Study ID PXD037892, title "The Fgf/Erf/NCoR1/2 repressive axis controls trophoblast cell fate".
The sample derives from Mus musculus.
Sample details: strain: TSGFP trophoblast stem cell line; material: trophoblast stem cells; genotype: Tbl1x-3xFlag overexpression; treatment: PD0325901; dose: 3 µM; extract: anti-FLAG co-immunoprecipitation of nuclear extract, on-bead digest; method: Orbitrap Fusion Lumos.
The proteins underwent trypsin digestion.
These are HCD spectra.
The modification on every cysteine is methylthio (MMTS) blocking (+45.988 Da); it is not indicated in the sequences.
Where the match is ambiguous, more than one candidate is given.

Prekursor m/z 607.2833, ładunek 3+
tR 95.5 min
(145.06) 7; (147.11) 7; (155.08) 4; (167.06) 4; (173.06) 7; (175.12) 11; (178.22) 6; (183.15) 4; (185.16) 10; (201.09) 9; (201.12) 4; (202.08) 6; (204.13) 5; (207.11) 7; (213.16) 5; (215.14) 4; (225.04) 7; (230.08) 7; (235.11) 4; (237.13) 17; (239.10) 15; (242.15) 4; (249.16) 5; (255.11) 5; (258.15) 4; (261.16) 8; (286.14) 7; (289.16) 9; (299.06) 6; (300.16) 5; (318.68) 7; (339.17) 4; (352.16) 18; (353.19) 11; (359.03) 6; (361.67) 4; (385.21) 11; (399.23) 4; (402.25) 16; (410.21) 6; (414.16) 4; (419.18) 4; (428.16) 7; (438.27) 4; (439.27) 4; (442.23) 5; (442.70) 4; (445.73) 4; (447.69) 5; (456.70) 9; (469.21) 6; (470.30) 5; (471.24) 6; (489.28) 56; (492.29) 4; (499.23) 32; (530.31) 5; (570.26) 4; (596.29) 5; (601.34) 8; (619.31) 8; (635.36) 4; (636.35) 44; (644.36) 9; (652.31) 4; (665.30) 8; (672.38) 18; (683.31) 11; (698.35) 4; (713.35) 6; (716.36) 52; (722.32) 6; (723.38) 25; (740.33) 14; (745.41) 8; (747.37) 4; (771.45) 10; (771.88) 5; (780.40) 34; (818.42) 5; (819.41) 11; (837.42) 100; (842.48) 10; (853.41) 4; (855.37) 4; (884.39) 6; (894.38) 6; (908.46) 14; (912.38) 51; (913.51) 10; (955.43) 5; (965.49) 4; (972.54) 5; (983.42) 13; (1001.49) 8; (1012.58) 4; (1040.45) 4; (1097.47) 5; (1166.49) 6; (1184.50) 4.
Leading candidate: VHDFPSGN(deam)GAGGSFSLNR
ID confidence: high, 99%
Other contenders: nothing close
Modifications: deamidation on N8; Calculated monoisotopic mass: 1818.8285 Da; Error: -0.2 ppm; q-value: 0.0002; Protein: E3 ubiquitin-protein ligase TRIP12 (Trip12, G5E870); Location: 1269-1286; Measured neutral mass: 1818.828 Da; Residues the ladder does not order: V1-H2
Fragment annotation: 175.12: y1 +R, 289.16: y2 +N, 402.25: y3 +L, 489.28: y4 +S, 636.35: y5 +F, 318.68: y5²⁺, 723.38: y6 +S, 780.40: y7 +G, 837.42: y8 +G, 908.46: y9 +A, 965.49: y10 +G, 237.13: b2 +VH, 352.16: b3 +D, 499.23: b4 +F, 596.29: b5 +P, 683.31: b6 +S, 740.33: b7 +G, 855.37: b8 +N(deam), 912.38: b9 +G, 456.70: b9²⁺, 983.42: b10 +A, 1040.45: b11 +G, 1097.47: b12 +G, 1184.50: b13 +S, 353.19: y6-H2O²⁺, 819.41: y8-H2O, 410.21: y8-H2O²⁺, 445.73: y9-H2O²⁺, 652.31: y14-H2O²⁺, 665.30: b6-H2O, 722.32: b7-H2O, 361.67: b7-H2O²⁺, 419.18: b8-H2O²⁺, 894.38: b9-H2O, 447.69: b9-H2O²⁺, 1166.49: b13-H2O, 471.24: a4, 884.39: a9, 955.43: a10, 145.06: SG internal, 173.06: GN(deam) internal, 201.12: SL internal, 202.08: GGS internal, 207.11: SF-CO internal, 230.08: GN(deam)G internal, 235.11: SF internal, 414.16: PSGN(deam)G internal